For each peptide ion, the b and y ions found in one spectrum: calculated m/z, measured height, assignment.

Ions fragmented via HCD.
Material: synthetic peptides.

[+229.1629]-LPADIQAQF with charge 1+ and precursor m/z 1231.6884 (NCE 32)
294.1448; 2 (y2)
343.2543; 53 (b1)
440.3070; 4 (b2)
493.2405; 2 (y4)
511.3441; 9 (b3)
626.3711; 100 (b4)
739.4551; 26 (b5)
867.5137; 43 (b6)
889.4414; 16 (y8)
938.5508; 24 (b7)
1066.6094; 17 (b8)

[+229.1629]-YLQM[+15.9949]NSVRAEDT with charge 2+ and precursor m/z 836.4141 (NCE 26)
393.2336; 10 (b1)
506.3176; 8 (b2)
591.2733; 2 (y5)
619.3317; 5 (b8^2)
634.3762; 5 (b3)
654.8502; 2 (b9^2)
719.3715; 14 (b10^2)
776.8850; 100 (b11^2)
777.3737; 52 (y7)
781.4116; 2 (b4)
891.4166; 4 (y8)
895.4545; 2 (b5)
982.4865; 2 (b6)
1038.4520; 3 (y9)
1081.5549; 4 (b7)
1279.5947; 6 (y11)

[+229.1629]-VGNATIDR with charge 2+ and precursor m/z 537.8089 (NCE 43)
175.1190; 100 (y1)
290.1459; 6 (y2)
329.2386; 15 (b1)
386.2601; 8 (b2)
403.2299; 3 (y3)
500.3030; 27 (b3)
504.2776; 3 (y4)
571.3401; 27 (b4)
575.3148; 4 (y5)
672.3878; 27 (b5)
689.3577; 4 (y6)
746.3792; 17 (y7)
785.4719; 3 (b6)
900.4988; 15 (b7)

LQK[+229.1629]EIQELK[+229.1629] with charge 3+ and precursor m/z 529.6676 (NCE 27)
242.1499; 25 (b2)
245.1835; 3 (y2^2)
300.2076; 18 (b3^2)
364.7289; 74 (b4^2)
373.7341; 11 (y4^2)
376.2757; 61 (y1)
421.2709; 34 (b5^2)
430.2762; 4 (y5^2)
485.3002; 20 (b6^2)
489.3598; 49 (y2)
549.8215; 19 (b7^2)
599.4078; 10 (b3)
606.3635; 6 (b8^2)
618.4024; 73 (y3)
673.4264; 33 (y7^2)
728.4504; 39 (b4)
746.4610; 100 (y4)
841.5345; 18 (b5)
859.5450; 7 (y5)

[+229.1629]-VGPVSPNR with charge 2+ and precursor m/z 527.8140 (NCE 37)
175.1190; 59 (y1)
289.1619; 3 (y2)
329.2386; 42 (b1)
386.2146; 9 (y3)
386.2601; 29 (b2)
473.2467; 12 (y4)
483.3128; 4 (b3)
582.3813; 45 (b4)
669.4133; 76 (b5)
726.3893; 100 (y7)
880.5090; 33 (b7)

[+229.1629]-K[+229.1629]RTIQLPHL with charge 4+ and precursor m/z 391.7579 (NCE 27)
132.1019; 12 (y1)
248.5146; 1 (b2^3)
269.1608; 5 (y2)
319.8918; 1 (b4^3)
362.5780; 40 (b5^3)
366.2136; 5 (y3)
400.2727; 100 (b6^3)
432.6236; 54 (b7^3)
478.3099; 20 (b8^3)
479.3341; 2 (b4^2)
543.3634; 15 (b5^2)
599.9055; 39 (b6^2)
648.4318; 3 (b7^2)

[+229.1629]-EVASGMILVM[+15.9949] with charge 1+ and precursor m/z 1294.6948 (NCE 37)
166.0532; 4 (y1)
265.1216; 3 (y2)
359.2128; 33 (b1)
458.2812; 32 (b2)
529.3184; 30 (b3)
616.3503; 24 (b4)
673.3718; 65 (b5)
804.4123; 100 (b6)
917.4964; 55 (b7)
1030.5804; 27 (b8)
1129.6488; 5 (b9)

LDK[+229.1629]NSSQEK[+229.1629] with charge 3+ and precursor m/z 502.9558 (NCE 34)
229.1183; 11 (b2)
293.6917; 9 (b3^2)
317.1921; 9 (y3^2)
350.7132; 12 (b4^2)
360.7081; 6 (y4^2)
376.2757; 67 (y1)
394.2292; 15 (b5^2)
404.2241; 5 (y5^2)
437.7452; 8 (b6^2)
501.7745; 7 (b7^2)
505.3183; 100 (y2)
586.3762; 23 (b3)
633.3769; 77 (y3)
639.8745; 20 (y7^2)
697.3880; 17 (y8^2)
700.4191; 15 (b4)
720.4089; 55 (y4)
787.4511; 15 (b5)
807.4410; 13 (y5)
874.4832; 7 (b6)

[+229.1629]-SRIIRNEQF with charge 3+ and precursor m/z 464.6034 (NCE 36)
166.0863; 48 (y1)
237.1553; 35 (b2^2)
293.6974; 3 (b3^2)
294.1448; 2 (y2)
317.2022; 6 (b1)
350.2394; 9 (b4^2)
428.2899; 18 (b5^2)
473.3033; 3 (b2)
485.3114; 9 (b6^2)
549.8327; 100 (b7^2)
613.8620; 8 (b8^2)
693.3315; 5 (y5)
699.4715; 6 (b4)
806.4155; 12 (y6)
919.4996; 15 (y7)

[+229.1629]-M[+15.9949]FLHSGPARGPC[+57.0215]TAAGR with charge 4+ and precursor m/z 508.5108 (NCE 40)
175.1190; 37 (y1)
232.1404; 5 (y2)
303.1775; 10 (y3)
374.2146; 12 (y4)
377.2056; 24 (b1)
387.7121; 2 (b4^2)
431.2281; 2 (b5^2)
459.7389; 2 (b6^2)
465.5617; 5 (y14^3)
473.2378; 2 (y9^2)
475.2623; 9 (y5)
508.7563; 7 (y10^2)
524.2740; 33 (b2)
557.2827; 20 (y11^2)
585.7935; 47 (y12^2)
629.3094; 100 (y13^2)
635.2930; 6 (y6)
637.3581; 22 (b3)
697.8389; 15 (y14^2)
732.3458; 8 (y7)
754.3810; 3 (y15^2)
789.3672; 31 (y8)
861.4490; 2 (b5)

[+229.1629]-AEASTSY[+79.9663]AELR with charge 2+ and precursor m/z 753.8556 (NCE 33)
175.1190; 62 (y1)
288.2030; 100 (y2)
301.2073; 29 (b1)
417.2456; 3 (y3)
430.2499; 41 (b2)
488.2827; 4 (y4)
501.2870; 22 (b3)
588.3190; 11 (b4)
689.3668; 14 (b5)
776.3987; 10 (b6)
818.3444; 6 (y6)
919.3921; 6 (y7)
1006.4241; 11 (y8)
1019.4284; 6 (b7)
1077.4612; 15 (y9)
1090.4656; 8 (b8)
1206.5038; 7 (y10)
1219.5082; 30 (b9)
1332.5922; 12 (b10)

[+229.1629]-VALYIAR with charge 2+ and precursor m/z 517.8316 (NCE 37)
175.1190; 76 (y1)
246.1561; 7 (y2)
329.2386; 23 (b1)
359.2401; 5 (y3)
400.2757; 27 (b2)
513.3598; 69 (b3)
522.3035; 9 (y4)
635.3875; 10 (y5)
676.4232; 100 (b4)
706.4246; 42 (y6)
789.5072; 34 (b5)
860.5443; 17 (b6)

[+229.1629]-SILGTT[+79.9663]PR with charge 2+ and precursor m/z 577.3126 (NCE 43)
175.1190; 51 (y1)
272.1717; 100 (y2)
317.2022; 32 (b1)
430.2863; 36 (b2)
543.3704; 25 (b3)
600.3918; 19 (b4)
701.4395; 4 (b5)